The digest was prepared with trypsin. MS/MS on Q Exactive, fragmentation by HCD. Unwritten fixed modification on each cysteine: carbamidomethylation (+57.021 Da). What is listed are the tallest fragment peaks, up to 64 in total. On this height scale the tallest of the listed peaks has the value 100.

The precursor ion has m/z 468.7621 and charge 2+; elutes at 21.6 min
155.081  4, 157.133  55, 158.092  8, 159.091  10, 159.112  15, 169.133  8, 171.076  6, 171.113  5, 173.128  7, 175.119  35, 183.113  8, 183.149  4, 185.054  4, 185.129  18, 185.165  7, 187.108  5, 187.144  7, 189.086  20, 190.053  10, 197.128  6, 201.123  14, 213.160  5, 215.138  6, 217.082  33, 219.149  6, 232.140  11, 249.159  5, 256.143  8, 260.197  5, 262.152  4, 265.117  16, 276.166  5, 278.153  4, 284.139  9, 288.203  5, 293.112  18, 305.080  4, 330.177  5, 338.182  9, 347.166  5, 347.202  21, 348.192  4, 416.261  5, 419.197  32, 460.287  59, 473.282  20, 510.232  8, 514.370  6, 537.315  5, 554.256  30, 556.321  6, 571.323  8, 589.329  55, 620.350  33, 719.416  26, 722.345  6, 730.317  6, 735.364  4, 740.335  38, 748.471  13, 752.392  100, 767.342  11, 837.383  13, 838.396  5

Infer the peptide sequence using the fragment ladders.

Precursor m/z = 468.7621, charge = 2+, neutral mass = 935.510 Da.

y ladder, starting at 19.018 for water plus a proton, read from the C-terminus:
y1 175.119: +156.101 = R
y2 276.166: +101.047 = T
y3 347.202: +71.036 = A
y4 460.287: +113.085 = L/I
y5 589.329: +129.042 = E
y6 752.392: +163.063 = Y
Delta mass, final y ion to intact peptide (MH+): 184.12 = a gap that may be A + L/I (this step gives no order)

b-ion ladder, read starting at the N-terminus, from a single proton (1.007):
b2 185.129: +184.122 = a gap that may be A + L/I (this step gives no order)
b3 348.192: +163.063 = Y

Together the steps give {184.122}YELATR, with each open stretch written as its mass. L stands for leucine or isoleucine, which have the same mass.

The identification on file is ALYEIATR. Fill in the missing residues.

184.122: AL, 184.121 by calculation
The peptide's calculated mass is 935.508 Da.

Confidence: very strong
Ion assignments: 175.119 = y1 +R; 276.166 = y2 +T; 347.202 = y3 +A; 460.287 = y4 +I; 589.329 = y5 +E; 752.392 = y6 +Y; 185.129 = b2 +AL; 348.192 = b3 +Y; 158.092 = y1-NH3; 571.323 = y5-H2O; 735.364 = y6-NH3; 157.133 = a2; 265.117 = int YE-CO; 293.112 = int YE